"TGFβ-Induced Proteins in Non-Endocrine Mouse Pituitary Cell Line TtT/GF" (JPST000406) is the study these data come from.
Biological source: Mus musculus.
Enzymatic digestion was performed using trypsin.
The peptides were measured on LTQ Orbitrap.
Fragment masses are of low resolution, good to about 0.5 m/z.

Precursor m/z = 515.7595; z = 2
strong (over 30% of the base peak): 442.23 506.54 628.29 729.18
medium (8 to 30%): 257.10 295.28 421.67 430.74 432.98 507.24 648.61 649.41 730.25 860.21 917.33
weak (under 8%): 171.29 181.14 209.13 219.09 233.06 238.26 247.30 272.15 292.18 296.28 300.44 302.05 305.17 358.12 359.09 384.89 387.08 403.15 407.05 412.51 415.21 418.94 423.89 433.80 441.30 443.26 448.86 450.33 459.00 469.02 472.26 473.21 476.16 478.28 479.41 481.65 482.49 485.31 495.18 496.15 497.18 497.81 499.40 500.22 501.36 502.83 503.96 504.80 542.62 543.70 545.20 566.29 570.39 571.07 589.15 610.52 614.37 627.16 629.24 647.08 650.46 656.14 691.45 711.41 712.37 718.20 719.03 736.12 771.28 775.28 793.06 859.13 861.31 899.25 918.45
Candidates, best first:
  LGMTDAFGGR[+6.0201] (confidence 0.99)
Modified residues: a heavy SILAC label on R10
Molecular formula: C37[13C]6H69N13O14S
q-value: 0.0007
Labelled peaks: {"y2": 238.26, "y5^2+": 257.10, "y3": 295.28, "b3": 302.05, "b4": 403.15, "y8-H2O^2+": 421.67, "y8^2+": 430.74, "y4": 442.23, "y4 13C": 443.26, "y5-H2O": 495.18, "y5-NH3": 496.15, "b5-H2O": 500.22, "b5-H2O 13C": 501.36, "precursor-H2O^2+": 506.54, "b6-H2O": 571.07, "b6": 589.15, "y6": 628.29, "y6 13C": 629.24, "y7-H2O": 711.41, "y7-H2O 13C": 712.37, "b7-H2O": 718.20, "b7-H2O 13C": 719.03, "y7": 729.18, "y7 13C": 730.25, "b7": 736.12, "y8": 860.21, "y8 13C": 861.31, "y9": 917.33, "y9 13C": 918.45}